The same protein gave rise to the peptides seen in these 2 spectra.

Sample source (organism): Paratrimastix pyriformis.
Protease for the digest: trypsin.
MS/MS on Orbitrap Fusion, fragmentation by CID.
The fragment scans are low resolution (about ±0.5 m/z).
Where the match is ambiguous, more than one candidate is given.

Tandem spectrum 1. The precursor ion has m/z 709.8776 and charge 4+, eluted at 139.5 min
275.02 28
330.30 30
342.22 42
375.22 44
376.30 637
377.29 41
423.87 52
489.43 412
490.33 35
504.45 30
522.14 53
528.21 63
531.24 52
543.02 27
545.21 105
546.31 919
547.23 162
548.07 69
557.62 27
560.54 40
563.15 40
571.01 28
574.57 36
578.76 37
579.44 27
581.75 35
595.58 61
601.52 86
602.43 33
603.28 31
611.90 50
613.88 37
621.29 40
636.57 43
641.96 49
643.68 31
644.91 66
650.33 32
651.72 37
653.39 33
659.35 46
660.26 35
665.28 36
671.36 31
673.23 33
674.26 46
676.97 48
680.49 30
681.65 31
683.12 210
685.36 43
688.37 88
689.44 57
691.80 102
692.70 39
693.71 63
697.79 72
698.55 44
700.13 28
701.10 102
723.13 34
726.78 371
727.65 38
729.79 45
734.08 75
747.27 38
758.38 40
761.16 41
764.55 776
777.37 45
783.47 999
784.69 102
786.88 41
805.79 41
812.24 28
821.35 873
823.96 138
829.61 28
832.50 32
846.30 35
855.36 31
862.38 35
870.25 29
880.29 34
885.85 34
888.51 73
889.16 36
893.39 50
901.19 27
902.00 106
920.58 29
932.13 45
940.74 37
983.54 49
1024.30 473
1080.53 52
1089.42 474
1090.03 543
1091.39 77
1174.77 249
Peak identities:
376.30	y1
489.43	y2
546.31	y3
823.96	b13²⁺
902.00	b14²⁺
1024.30	b16²⁺
1089.42	b17²⁺
691.80	y16-H2O³⁺ or y16-NH3³⁺
701.10	b11-H2O²⁺ or y10-H2O²⁺
1174.77	b19²⁺ or b9
490.33	y2 isotope
Sequence: [TMT6plex]-M[Oxidation]AVEAVQSLDEDLREDMIGIK[TMT6plex]
Match probability: 99%

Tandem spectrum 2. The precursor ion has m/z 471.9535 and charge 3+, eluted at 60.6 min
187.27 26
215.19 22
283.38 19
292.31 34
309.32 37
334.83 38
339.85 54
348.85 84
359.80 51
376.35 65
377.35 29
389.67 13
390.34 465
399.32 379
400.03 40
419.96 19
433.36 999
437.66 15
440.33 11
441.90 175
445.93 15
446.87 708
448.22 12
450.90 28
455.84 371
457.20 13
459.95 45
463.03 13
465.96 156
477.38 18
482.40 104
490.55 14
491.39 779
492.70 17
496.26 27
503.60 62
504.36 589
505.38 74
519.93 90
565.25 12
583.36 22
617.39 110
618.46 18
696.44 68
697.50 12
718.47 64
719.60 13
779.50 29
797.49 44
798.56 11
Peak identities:
376.35	y1
433.36	y2
504.36	y3
617.39	y4
309.32	y4²⁺
718.47	y5
359.80	y5²⁺
459.95	y7²⁺
496.26	b2
583.36	b3
292.31	b3²⁺
696.44	b4
348.85	b4²⁺
797.49	b5
399.32	b5²⁺
455.84	b6²⁺
491.39	b7²⁺
519.93	b8²⁺
450.90	y7-H2O²⁺
339.85	b4-H2O²⁺
779.50	b5-H2O
390.34	b5-H2O²⁺
446.87	b6-H2O²⁺
482.40	b7-H2O²⁺
465.96	p-H2O³⁺
505.38	y3 isotope
618.46	y4 isotope
697.50	b4 isotope
719.60	y5 isotope
798.56	b5 isotope
Sequence: [TMT6plex]-EHSLTIAGK[TMT6plex]
Match probability: 99%

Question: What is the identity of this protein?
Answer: T-complex protein 1 subunit eta (PAPYR_10108, A0ABQ8U6R9).

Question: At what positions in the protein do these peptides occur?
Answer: MAVEAVQSLDEDLREDMIGIK (156-176), EHSLTIAGK (400-408).

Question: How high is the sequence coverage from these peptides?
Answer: In residues: 30 of 537, or 6%.